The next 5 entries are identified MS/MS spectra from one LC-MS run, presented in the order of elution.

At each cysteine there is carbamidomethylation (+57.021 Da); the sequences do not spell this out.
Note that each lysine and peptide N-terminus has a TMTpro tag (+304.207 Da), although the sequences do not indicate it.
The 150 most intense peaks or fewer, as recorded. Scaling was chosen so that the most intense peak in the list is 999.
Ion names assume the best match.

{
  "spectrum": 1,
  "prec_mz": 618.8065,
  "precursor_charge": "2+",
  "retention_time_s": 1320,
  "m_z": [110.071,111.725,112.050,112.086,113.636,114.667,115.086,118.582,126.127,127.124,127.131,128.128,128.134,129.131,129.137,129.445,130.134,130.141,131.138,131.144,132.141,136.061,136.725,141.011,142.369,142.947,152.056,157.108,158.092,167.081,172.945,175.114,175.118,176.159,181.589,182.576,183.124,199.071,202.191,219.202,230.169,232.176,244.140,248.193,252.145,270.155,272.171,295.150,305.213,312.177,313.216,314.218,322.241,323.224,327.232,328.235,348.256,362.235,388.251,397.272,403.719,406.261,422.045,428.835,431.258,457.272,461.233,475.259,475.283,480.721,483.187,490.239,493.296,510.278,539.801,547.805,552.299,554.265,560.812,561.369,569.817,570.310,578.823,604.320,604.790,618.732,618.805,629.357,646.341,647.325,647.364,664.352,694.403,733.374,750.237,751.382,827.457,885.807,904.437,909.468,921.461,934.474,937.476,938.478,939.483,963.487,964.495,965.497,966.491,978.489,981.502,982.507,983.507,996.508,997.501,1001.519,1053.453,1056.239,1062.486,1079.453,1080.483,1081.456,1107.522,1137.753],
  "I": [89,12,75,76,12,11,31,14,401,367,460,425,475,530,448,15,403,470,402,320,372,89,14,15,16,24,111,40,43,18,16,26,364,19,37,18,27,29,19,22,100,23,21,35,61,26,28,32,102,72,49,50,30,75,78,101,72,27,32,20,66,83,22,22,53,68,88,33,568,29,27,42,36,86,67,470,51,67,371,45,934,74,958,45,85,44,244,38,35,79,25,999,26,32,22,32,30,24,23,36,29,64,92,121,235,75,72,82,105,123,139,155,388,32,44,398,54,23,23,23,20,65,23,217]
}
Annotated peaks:
175.118  y1 +R
312.177  y2 +H
510.278  y4 +PT
664.352  y6 +PG
406.261  b1 +T
1062.486  b7
157.108  y1-H2O
158.092  y1-NH3
295.150  y2-NH3
646.341  y6-H2O
647.325  y6-NH3
733.374  y7-H3PO4
475.283  b2-H3PO4
629.357  b4-H3PO4
827.457  b6-H3PO4
569.817  p-H3PO4 2+
618.805  p 2+
490.239  PGPTH internal
110.071  immonium H
112.086  immonium R-NH3
305.213  whole tag
126.127  reporter
127.124  reporter
127.131  reporter
128.128  reporter
128.134  reporter
129.131  reporter
129.137  reporter
130.134  reporter
130.141  reporter
131.138  reporter
131.144  reporter
132.141  reporter
Best hit: TS(+79.97)PGPTHR, 98%
Intensity explained: 57%
Order taken from the database: P3-G4, P5-T6

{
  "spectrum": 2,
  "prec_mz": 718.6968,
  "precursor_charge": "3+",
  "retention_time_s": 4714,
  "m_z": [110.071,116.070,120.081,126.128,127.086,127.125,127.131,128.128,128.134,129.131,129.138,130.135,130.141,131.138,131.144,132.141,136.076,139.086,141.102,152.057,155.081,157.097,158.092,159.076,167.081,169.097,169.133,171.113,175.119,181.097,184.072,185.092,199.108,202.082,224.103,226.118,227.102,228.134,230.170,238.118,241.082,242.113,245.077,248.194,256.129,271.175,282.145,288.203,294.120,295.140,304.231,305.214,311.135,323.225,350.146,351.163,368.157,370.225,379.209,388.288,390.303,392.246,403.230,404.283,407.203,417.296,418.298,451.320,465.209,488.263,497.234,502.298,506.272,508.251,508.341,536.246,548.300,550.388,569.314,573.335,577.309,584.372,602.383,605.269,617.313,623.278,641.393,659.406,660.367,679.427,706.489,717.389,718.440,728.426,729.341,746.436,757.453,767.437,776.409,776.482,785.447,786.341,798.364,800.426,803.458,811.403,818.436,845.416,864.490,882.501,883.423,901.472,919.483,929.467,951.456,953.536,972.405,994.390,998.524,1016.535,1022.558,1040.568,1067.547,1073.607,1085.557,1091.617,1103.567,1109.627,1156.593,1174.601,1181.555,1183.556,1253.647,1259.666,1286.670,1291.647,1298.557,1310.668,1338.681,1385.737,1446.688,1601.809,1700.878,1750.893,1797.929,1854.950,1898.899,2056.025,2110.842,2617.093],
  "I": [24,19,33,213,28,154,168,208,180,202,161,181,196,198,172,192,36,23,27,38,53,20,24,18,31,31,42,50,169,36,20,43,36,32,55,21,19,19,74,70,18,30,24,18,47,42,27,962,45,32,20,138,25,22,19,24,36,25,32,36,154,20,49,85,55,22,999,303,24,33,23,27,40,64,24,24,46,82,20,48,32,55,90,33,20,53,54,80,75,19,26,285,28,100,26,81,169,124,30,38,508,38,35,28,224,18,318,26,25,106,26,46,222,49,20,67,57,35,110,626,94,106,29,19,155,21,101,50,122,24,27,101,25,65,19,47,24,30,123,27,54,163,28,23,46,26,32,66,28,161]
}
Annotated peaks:
175.119  y1 +R
288.203  y2 +I
403.230  y3 +D
502.298  y4 +V
573.335  y5 +A
660.367  y6 +S
818.436  y8 +TG
919.483  y9 +T
1016.535  y10 +P
418.298  b1 +L
602.383  b3 +PS
659.406  b4 +G
746.436  b5 +S
803.458  b6 +G
158.092  y1-NH3
271.175  y2-NH3
800.426  y8-H2O
901.472  y9-H2O
998.524  y10-H2O
1085.557  y11-H3PO4
1156.593  y12-H3PO4
1253.647  y13-H3PO4
1310.668  y14-H3PO4
584.372  b3-H2O
641.393  b4-H2O
728.426  b5-H2O
785.447  b6-H2O
882.501  b7-H2O
953.536  b8-H2O
1040.568  b9-H3PO4
390.303  a1
718.440  a5
127.086  GP-CO internal
141.102  PA-CO internal
155.081  GP internal
157.097  PS-CO internal
159.076  TG internal
167.081  PS-H2O internal
169.097  PA internal
171.113  AV internal
181.097  PT-H2O internal
184.072  GSG-H2O internal
185.092  PS internal
199.108  PT internal
202.082  GSG internal
224.103  PSG-H2O internal
226.118  GPA internal
242.113  PSG internal
305.214  whole tag
126.128  reporter
127.125  reporter
127.131  reporter
128.128  reporter
128.134  reporter
129.131  reporter
129.138  reporter
130.135  reporter
130.141  reporter
131.138  reporter
131.144  reporter
132.141  reporter
Best hit: LPSGSGPAS(+79.97)PTTGSAVDIR, 95%
Intensity explained: 67%
Source protein: AHNAK nucleoprotein (Ahnak, E9Q616)
Order taken from the database: P2-S3, P7-S9, T12-G13

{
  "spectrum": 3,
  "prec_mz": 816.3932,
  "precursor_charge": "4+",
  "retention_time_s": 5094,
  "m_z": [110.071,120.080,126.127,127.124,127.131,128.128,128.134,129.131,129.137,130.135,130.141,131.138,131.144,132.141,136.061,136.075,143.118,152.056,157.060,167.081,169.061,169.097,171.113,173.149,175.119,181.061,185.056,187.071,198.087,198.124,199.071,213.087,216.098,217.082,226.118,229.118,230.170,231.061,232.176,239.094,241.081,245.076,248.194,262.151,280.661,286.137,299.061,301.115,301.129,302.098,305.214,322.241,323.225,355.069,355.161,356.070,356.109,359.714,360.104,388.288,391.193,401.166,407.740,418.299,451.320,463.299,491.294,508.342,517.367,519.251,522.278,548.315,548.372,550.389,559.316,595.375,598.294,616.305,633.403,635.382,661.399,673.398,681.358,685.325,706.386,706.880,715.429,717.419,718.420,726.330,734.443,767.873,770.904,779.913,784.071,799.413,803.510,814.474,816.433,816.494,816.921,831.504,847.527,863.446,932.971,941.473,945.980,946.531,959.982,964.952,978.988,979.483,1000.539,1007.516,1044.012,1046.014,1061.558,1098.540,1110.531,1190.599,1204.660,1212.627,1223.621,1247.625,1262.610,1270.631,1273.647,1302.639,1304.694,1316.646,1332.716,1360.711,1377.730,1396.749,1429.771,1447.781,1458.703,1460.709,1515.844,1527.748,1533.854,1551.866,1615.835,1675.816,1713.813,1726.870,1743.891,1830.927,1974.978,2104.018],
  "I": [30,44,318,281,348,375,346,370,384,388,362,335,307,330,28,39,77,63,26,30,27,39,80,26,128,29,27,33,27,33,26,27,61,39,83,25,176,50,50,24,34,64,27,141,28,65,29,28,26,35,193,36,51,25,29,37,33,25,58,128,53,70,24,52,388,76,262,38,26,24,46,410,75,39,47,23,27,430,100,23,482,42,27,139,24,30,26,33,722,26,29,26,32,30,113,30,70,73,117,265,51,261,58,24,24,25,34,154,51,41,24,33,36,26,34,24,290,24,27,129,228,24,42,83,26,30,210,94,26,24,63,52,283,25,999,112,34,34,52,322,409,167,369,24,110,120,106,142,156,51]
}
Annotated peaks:
175.119  y1 +R
262.151  y2 +S
391.193  y3 +E
519.251  y4 +Q
616.305  y5 +P
1302.639  y8 +SKS(+79.97)
1527.748  y10 +PQ
1713.813  y12 +GE
964.952  y14 2+ +SQ
491.294  b1 +W
548.315  b2 +G
661.399  b3 +L
718.420  b4 +G
831.504  b5 +L
946.531  b6 +D
1061.558  b7 +D
1190.599  b8 +E
1247.625  b9 +G
598.294  y5-H2O
685.325  y6-H3PO4
559.316  y7-H3PO4 2+
1204.660  y8-H3PO4
1332.716  y9-H3PO4
1429.771  y10-H3PO4
779.913  y11-H3PO4 2+
1615.835  y12-H3PO4
1743.891  y13-H3PO4
1830.927  y14-H3PO4
1974.978  y16-H3PO4
2104.018  y17-H3PO4
1316.646  b10-H2O
463.299  a1
633.403  a3
803.510  a5
143.118  GL-CO internal
169.061  EG-H2O internal
171.113  GL internal
187.071  EG internal
198.087  SQ-H2O internal
198.124  PQ-CO internal
199.071  ES-H2O internal
216.098  SQ internal
217.082  ES internal
226.118  PQ internal
229.118  LD internal
231.061  DD internal
245.076  DE internal
286.137  GLD internal
302.098  DEG internal
355.161  EPQ internal
360.104  DDE internal
401.166  GLDD internal
305.214  whole tag
126.127  reporter
127.124  reporter
127.131  reporter
128.128  reporter
128.134  reporter
129.131  reporter
129.137  reporter
130.135  reporter
130.141  reporter
131.138  reporter
131.144  reporter
132.141  reporter
Best hit: WGLGLDDEGSSQGEPQSKS(+79.97)PQESR, 99%
Intensity explained: 71%
Order taken from the database: S11-Q12, G13-E14, P15-Q16, S17-S19

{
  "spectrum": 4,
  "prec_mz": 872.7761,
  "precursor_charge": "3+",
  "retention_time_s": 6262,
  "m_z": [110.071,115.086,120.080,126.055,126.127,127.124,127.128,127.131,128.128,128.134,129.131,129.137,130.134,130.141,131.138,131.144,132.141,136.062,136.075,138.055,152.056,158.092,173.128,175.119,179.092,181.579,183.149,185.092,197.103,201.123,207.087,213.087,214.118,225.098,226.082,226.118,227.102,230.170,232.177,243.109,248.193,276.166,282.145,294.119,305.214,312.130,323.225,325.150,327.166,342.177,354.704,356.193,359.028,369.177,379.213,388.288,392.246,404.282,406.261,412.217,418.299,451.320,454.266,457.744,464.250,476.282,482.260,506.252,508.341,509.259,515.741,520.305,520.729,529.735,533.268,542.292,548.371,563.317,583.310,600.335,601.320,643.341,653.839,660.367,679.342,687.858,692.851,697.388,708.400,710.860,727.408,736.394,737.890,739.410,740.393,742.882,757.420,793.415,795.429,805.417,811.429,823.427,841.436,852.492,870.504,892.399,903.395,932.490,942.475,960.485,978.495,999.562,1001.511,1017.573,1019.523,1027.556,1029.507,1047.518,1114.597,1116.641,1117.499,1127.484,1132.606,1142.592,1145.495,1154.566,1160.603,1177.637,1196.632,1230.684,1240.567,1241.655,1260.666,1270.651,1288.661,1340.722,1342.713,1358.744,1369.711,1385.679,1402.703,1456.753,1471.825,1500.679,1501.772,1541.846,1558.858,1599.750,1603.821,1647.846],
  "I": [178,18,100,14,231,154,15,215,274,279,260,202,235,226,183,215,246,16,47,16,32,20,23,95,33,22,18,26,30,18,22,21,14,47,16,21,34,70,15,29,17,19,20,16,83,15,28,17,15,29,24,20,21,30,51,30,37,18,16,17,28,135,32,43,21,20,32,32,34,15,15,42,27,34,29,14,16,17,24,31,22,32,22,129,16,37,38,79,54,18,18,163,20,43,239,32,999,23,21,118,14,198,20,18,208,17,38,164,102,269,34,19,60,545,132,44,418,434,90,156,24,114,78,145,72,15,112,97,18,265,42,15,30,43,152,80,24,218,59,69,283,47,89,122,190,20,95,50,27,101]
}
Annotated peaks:
175.119  y1 +R
276.166  y2 +T
476.282  y4 +SI
563.317  y5 +S
660.367  y6 +P
757.420  y7 +P
379.213  y7 2+
870.504  y8 +L
1017.573  y9 +F
1116.641  y10 +V
1230.684  y11 +N
1358.744  y12 +Q
1471.825  y13 +I
1558.858  y14 +S
392.246  b1 +S
520.305  b2 +Q
529.735  b6 2+
1145.495  b7 +S
1500.679  b10 +IQN
1599.750  b11 +V
158.092  y1-NH3
643.341  y6-NH3
739.410  y7-H2O
740.393  y7-NH3
852.492  y8-H2O
999.562  y9-H2O
1340.722  y12-H2O
727.408  y13-H2O 2+
736.394  b4-H3PO4
823.427  b5-H3PO4
903.395  b5-H2O
960.485  b6-H3PO4
520.729  b6-H2O 2+
1047.518  b7-H3PO4
1127.484  b7-H2O
1160.603  b8-H3PO4
1240.567  b8-H2O
1288.661  b9-H3PO4
1402.703  b10-H3PO4
1501.772  b11-H3PO4
1117.499  a7
173.128  SI-CO internal
185.092  PS internal
197.103  SH-CO internal
201.123  SI internal
207.087  SH-H2O internal
214.118  NV internal
225.098  SH internal
243.109  QN internal
282.145  PPS internal
294.119  SHS-H2O internal
312.130  SHS internal
342.177  QNV internal
356.193  IQN internal
369.177  PPSS internal
482.260  PPSSI internal
583.310  PPSSIT internal
110.071  immonium H
120.080  immonium F
305.214  whole tag
126.127  reporter
127.124  reporter
127.128  reporter
127.131  reporter
128.128  reporter
128.134  reporter
129.131  reporter
129.137  reporter
130.134  reporter
130.141  reporter
131.138  reporter
131.144  reporter
132.141  reporter
Best hit: SQS(+79.97)FSHSIQNVFLPPSSITR, 85% or SQSFS(+79.97)HSIQNVFLPPSSITR, 10%
Intensity explained: 73%
Source protein: Serine-rich coiled-coil domain-containing protein 2 (Ccser2, Q3UHI0)
Order taken from the database: S3-H6, S17-I18

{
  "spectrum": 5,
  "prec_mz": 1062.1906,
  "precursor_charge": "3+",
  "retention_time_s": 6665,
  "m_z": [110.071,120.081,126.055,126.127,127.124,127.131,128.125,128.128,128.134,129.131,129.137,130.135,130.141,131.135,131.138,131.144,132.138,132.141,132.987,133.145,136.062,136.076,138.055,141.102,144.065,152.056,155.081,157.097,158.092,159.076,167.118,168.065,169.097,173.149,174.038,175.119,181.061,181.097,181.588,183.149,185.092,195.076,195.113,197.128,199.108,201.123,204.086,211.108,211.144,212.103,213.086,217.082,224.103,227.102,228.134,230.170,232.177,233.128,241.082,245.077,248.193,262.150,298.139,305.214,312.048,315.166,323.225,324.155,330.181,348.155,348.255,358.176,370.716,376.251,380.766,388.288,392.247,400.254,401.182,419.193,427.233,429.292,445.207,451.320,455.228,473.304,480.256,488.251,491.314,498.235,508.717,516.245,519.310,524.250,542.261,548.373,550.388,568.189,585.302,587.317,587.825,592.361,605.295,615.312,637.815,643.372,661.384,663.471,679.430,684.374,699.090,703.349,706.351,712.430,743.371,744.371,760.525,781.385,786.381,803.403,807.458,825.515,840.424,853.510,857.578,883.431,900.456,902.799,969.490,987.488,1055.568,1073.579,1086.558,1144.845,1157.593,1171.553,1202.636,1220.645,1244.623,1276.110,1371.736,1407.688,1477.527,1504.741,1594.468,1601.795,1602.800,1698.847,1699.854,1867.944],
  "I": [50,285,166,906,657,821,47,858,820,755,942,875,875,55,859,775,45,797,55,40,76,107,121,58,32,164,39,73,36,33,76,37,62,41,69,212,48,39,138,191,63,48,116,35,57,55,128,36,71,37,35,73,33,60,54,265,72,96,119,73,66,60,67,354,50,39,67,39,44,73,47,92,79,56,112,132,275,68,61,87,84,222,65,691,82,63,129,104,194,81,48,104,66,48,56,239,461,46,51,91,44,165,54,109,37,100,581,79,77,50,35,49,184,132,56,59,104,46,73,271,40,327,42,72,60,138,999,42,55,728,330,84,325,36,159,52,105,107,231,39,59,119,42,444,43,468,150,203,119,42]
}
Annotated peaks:
175.119  y1 +R
262.150  y2 +S
480.256  y4 +AF
706.351  y6 +PE
803.403  y7 +P
900.456  y8 +P
987.488  y9 +S
1086.558  y10 +V
1157.593  y11 +A
1244.623  y12 +S
1407.688  y13 +Y
1504.741  y14 +P
1601.795  y15 +P
1698.847  y16 +P
392.247  b1 +S
491.314  b2 +V
592.361  b3 +T
969.490  b6 +S(+79.97)PI
1171.553  b8 +SD
158.092  y1-NH3
786.381  y7-NH3
883.431  y8-NH3
473.304  b2-H2O
661.384  b4-H3PO4
1073.579  b8-H3PO4
1220.645  b9-H3PO4
141.102  PA-CO internal
157.097  SP-CO internal
159.076  SA internal
167.118  PP-CO internal
169.097  PA internal
183.149  PI-CO internal
185.092  SP internal
195.113  PP internal
199.108  PE-CO internal
201.123  VT internal
211.144  PI internal
227.102  PE internal
298.139  PEA internal
324.155  PPE internal
348.155  PYS internal
358.176  PPY internal
419.193  PYSA internal
445.207  PPYS internal
455.228  PPPY internal
516.245  PPYSA internal
542.261  PPPYS internal
605.295  PYSAVS internal
615.312  PPYSAV internal
120.081  immonium F
136.076  immonium Y
305.214  whole tag
126.127  reporter
127.124  reporter
127.131  reporter
128.125  reporter
128.128  reporter
128.134  reporter
129.131  reporter
129.137  reporter
130.135  reporter
130.141  reporter
131.135  reporter
131.138  reporter
131.144  reporter
132.138  reporter
132.141  reporter
133.145  reporter
1602.800  y15 M+1
1699.854  y16 M+1
Best hit: SVTS(+79.97)PISDFPAPPPYSAVSPPPEAFSR, 98%
Intensity explained: 72%
Source protein: Synaptopodin-2 (Synpo2, Q91YE8)
Order taken from the database: S4-I6, S7-D8, F9-A11, P22-E23, A24-F25

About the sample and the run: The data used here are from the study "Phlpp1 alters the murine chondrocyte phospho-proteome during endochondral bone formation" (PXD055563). Derived from Mus musculus. The peptides result from digestion with trypsin. Acquired on Orbitrap Fusion Lumos.